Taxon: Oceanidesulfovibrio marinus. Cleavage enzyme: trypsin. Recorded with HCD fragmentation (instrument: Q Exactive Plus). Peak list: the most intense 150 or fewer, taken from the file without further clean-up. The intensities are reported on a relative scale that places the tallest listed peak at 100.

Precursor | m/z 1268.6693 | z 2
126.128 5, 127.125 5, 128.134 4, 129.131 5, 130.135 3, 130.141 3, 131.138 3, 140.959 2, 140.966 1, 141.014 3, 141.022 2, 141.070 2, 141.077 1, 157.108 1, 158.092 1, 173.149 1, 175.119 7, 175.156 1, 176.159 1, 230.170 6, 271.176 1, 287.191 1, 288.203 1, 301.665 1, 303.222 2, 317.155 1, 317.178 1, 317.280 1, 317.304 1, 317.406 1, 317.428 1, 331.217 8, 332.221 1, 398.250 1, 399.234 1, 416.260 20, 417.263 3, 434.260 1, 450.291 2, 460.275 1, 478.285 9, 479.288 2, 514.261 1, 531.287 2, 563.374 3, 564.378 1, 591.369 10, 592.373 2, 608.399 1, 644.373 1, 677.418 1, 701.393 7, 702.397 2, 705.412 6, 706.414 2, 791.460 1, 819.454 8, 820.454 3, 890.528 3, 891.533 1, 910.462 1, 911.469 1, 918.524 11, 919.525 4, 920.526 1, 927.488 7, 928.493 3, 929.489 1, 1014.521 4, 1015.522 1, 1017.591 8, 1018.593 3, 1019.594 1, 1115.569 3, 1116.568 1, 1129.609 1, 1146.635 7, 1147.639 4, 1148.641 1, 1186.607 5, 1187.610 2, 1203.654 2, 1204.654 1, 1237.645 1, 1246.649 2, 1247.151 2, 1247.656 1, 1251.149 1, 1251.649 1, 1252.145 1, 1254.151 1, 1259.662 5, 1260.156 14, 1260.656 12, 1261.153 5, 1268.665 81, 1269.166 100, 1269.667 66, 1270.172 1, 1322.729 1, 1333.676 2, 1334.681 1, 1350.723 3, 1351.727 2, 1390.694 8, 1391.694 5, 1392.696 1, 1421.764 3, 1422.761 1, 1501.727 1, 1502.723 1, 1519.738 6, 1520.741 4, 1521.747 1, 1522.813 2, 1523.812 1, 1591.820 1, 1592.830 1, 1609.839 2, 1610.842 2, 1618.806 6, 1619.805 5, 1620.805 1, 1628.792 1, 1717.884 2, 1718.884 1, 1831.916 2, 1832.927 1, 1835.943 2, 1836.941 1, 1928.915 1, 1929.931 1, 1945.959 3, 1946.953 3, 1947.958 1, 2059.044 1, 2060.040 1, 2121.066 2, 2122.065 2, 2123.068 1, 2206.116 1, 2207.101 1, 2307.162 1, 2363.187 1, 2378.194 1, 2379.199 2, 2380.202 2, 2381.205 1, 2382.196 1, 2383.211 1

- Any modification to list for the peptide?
  Yes, a TMT 6/10/11-plex tag on the N-terminus.

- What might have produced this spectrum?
  [+229.1629]-TFINNVVEGFATSPEGIDQLR
Match confidence: 0.99

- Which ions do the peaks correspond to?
  1269.166 precursor^2 13C, 1268.665 precursor^2, 1269.667 precursor^2 13C2, 416.260 y3, 1260.156 precursor-NH3^2, 1260.656 precursor-NH3^2 13C, 918.524 b6, 591.369 b3, 478.285 b2, 1017.591 b7, 819.454 b5, 1390.694 y13, 331.217 b1, 701.393 y6, 927.488 y8, 1146.635 b8, 175.119 y1, 230.170 whole tag, 705.412 b4, 1618.806 y15, 1519.738 y14, 1261.153 precursor-NH3^2 13C2, 127.125 tag reporter, 1259.662 precursor-H2O^2, 1619.805 y15 13C, 129.131 tag reporter, 1391.694 y13 13C, 1186.607 y11, 126.128 tag reporter, 128.134 tag reporter, 1520.741 y14 13C, 1014.521 y9, 919.525 b6 13C, 1147.639 b8 13C, 1350.723 b10, 1115.569 y10, 1018.593 b7 13C, 131.138 tag reporter, 1945.959 y18, 130.135 tag reporter, 890.528 a6, 928.493 y8 13C, 1421.764 b11, 820.454 b5 13C, 417.263 y3 13C, 1946.953 y18 13C, 130.141 tag reporter, 563.374 a3, 531.287 y4, 450.291 a2, 1187.610 y11 13C, 1351.727 b10 13C, 1203.654 b9, 1831.916 y17, 303.222 a1, 592.373 b3 13C, 1610.842 b13 13C, 1522.813 b12, 2122.065 b18 13C, 1333.676 y12, 702.397 y6 13C, 479.288 b2 13C, 2121.066 b18, 1717.884 y16, 1609.839 b13, 706.414 b4 13C, 1835.943 b15, 1015.522 y9 13C, 1832.927 y17 13C, 2206.116 y20, 288.203 y2, 1718.884 y16 13C, 1116.568 y10 13C, 1422.761 b11 13C, 2207.101 y20 13C, 1836.941 b15 13C, 2123.068 b18 13C2, 1523.812 b12 13C, 791.460 a5, 1947.958 y18 13C2, 1270.172 precursor^2 13C3, 1334.681 y12 13C, 1501.727 y14-H2O, 2060.040 y19 13C, 1591.820 b13-H2O, 2059.044 y19, 1392.696 y13 13C2, 398.250 y3-H2O, 1620.805 y15 13C2, 891.533 a6 13C, 1521.747 y14 13C2, 1592.830 b13-H2O 13C, 1204.654 b9 13C, 920.526 b6 13C2, 399.234 y3-NH3, 1502.723 y14-H2O 13C, 514.261 y4-NH3, 460.275 b2-H2O, 1019.594 b7 13C2, 1148.641 b8 13C2, 1322.729 a10, 158.092 y1-NH3, 910.462 y8-NH3, 1129.609 b8-NH3, 644.373 y5, 677.418 a4, 271.176 y2-NH3, 332.221 b1 13C, 911.469 y8-NH3 13C, 564.378 a3 13C, 929.489 y8 13C2, 157.108 y1-H2O

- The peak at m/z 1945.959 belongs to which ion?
  m/z 1945.959 corresponds to y18, i.e. the last 18 residues (NNVVEGFATSPEGIDQLR), charge 1+.

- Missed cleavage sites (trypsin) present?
  No.

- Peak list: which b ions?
  b1, b2, b3, b4, b5, b6, b7, b8, b9, b10, b11, b12, b13, b15 and b18.

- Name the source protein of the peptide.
  Phosphoenolpyruvate synthase (DQK91_06945, A0A6P1ZK04), residues 150 to 170.